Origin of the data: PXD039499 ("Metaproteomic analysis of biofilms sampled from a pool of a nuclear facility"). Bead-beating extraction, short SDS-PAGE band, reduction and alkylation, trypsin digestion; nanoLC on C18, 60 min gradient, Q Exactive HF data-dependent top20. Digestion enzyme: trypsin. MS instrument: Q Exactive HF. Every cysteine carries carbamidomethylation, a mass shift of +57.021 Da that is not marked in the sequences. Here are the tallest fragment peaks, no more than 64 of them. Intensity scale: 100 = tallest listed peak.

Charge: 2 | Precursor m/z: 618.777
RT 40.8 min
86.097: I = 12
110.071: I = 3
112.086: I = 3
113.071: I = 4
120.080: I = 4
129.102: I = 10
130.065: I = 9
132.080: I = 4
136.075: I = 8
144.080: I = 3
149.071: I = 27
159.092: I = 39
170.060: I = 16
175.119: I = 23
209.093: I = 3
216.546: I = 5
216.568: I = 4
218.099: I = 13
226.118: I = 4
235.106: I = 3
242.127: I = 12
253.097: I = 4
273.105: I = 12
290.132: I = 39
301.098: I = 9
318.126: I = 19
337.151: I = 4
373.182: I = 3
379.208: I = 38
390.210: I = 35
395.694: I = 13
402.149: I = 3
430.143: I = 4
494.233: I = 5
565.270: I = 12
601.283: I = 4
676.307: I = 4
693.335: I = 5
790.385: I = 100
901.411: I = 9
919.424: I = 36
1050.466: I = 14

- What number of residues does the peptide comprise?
  10 residues in total.

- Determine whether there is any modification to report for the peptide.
  Nope.

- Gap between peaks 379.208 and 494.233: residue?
  The gap equals 115.025 and corresponds to aspartate (D), which has a residue mass of 115.027.

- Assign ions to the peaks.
  - 175.119: y1 +R
- 379.208: y3 +GF
- 494.233: y4 +D
- 565.270: y5 +A
- 693.335: y6 +Q
- 790.385: y7 +P
- 395.694: y7(2+)
- 919.424: y8 +E
- 1050.466: y9 +M
- 318.126: b2 +WM
- 676.307: y6-17
- 901.411: y8-18
- 290.132: a2
- 226.118: int. PQ
- 112.086: imm. R-17
- 120.080: imm. F
- 159.092: imm. W

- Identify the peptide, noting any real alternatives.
  #1 WMEPQADGFR, probability 99%

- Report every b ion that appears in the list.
  b2.

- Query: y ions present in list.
  y1, y3, y4, y5, y6, y7, y8 and y9.

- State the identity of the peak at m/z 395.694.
  m/z 395.694: y7(2+), the last 7 residues (PQADGFR), charge 2+.